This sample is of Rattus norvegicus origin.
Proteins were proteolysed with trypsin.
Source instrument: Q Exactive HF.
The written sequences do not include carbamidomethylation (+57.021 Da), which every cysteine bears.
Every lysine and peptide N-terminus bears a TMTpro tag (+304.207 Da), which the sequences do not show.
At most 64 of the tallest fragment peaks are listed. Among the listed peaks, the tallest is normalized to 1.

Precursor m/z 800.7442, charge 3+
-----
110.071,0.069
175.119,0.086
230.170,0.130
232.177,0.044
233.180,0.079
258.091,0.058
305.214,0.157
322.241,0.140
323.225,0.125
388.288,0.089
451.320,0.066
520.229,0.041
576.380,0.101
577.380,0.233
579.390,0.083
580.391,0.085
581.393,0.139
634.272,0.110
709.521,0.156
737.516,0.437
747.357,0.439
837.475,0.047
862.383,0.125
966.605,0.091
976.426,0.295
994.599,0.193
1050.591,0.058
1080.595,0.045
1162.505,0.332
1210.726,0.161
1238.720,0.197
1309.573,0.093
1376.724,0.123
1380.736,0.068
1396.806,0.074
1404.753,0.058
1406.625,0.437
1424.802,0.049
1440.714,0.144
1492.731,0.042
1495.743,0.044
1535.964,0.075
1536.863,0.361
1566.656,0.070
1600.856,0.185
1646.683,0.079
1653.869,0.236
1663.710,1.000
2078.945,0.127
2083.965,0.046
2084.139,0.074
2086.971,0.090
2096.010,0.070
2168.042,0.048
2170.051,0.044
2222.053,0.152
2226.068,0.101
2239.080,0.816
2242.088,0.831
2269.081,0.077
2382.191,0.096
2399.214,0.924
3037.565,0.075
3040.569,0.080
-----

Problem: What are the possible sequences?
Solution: KPCPFWNDINQCGR
Posterior probability: 0.99

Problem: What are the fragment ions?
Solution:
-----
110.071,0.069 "unassigned"
175.119,0.086 "y1"
230.170,0.130 "unassigned"
232.177,0.044 "unassigned"
233.180,0.079 "unassigned"
258.091,0.058 "internal PC"
305.214,0.157 "whole tag"
322.241,0.140 "unassigned"
323.225,0.125 "unassigned"
388.288,0.089 "unassigned"
451.320,0.066 "unassigned"
520.229,0.041 "y4"
576.380,0.101 "unassigned"
577.380,0.233 "unassigned"
579.390,0.083 "unassigned"
580.391,0.085 "unassigned"
581.393,0.139 "unassigned"
634.272,0.110 "y5"
709.521,0.156 "a1"
737.516,0.437 "b1"
747.357,0.439 "y6"
837.475,0.047 "unassigned"
862.383,0.125 "y7"
966.605,0.091 "a3"
976.426,0.295 "y8"
994.599,0.193 "b3"
1050.591,0.058 "unassigned"
1080.595,0.045 "unassigned"
1162.505,0.332 "y9"
1210.726,0.161 "a5"
1238.720,0.197 "b5"
1309.573,0.093 "y10"
1376.724,0.123 "unassigned"
1380.736,0.068 "unassigned"
1396.806,0.074 "a6"
1404.753,0.058 "unassigned"
1406.625,0.437 "y11"
1424.802,0.049 "b6"
1440.714,0.144 "unassigned"
1492.731,0.042 "unassigned"
1495.743,0.044 "unassigned"
1535.964,0.075 "unassigned"
1536.863,0.361 "unassigned"
1566.656,0.070 "y12"
1600.856,0.185 "unassigned"
1646.683,0.079 "y13-NH3"
1653.869,0.236 "b8"
1663.710,1.000 "y13"
2078.945,0.127 "unassigned"
2083.965,0.046 "unassigned"
2084.139,0.074 "unassigned"
2086.971,0.090 "unassigned"
2096.010,0.070 "unassigned"
2168.042,0.048 "unassigned"
2170.051,0.044 "unassigned"
2222.053,0.152 "unassigned"
2226.068,0.101 "unassigned"
2239.080,0.816 "unassigned"
2242.088,0.831 "unassigned"
2269.081,0.077 "unassigned"
2382.191,0.096 "unassigned"
2399.214,0.924 "unassigned"
3037.565,0.075 "unassigned"
3040.569,0.080 "unassigned"
-----